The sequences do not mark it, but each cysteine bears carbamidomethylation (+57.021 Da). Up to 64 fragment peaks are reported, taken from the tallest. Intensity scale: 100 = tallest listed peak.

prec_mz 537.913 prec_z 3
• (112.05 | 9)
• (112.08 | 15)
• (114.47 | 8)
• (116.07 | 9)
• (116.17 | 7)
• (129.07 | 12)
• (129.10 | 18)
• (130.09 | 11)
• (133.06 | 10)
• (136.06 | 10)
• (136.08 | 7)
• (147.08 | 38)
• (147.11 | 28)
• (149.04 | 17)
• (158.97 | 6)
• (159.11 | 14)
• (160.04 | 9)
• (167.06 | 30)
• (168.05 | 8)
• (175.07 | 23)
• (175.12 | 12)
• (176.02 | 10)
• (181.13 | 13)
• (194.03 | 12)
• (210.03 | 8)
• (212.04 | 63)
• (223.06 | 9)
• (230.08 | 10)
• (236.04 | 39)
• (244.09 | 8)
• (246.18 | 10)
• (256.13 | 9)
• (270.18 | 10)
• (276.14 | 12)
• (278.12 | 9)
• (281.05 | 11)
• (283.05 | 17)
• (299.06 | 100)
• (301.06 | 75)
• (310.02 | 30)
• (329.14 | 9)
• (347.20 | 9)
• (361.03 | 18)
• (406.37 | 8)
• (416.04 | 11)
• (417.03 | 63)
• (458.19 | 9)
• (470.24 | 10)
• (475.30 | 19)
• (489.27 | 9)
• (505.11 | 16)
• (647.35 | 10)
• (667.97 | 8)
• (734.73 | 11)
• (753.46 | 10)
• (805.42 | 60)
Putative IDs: no peptide assigned
Neutral mass: 1610.717 Da

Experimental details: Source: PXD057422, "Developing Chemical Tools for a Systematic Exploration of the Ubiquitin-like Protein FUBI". Material from Homo sapiens was analysed. Conditions of this sample: strain: HEK293T; material: cell lysate pulldown; extract: neutravidin affinity pulldown. Protein cleavage by trypsin. The experiment used Orbitrap Exploris 480 as its mass spectrometer. Fragment peaks have been charge-reduced to 1+ wherever their charge could be determined.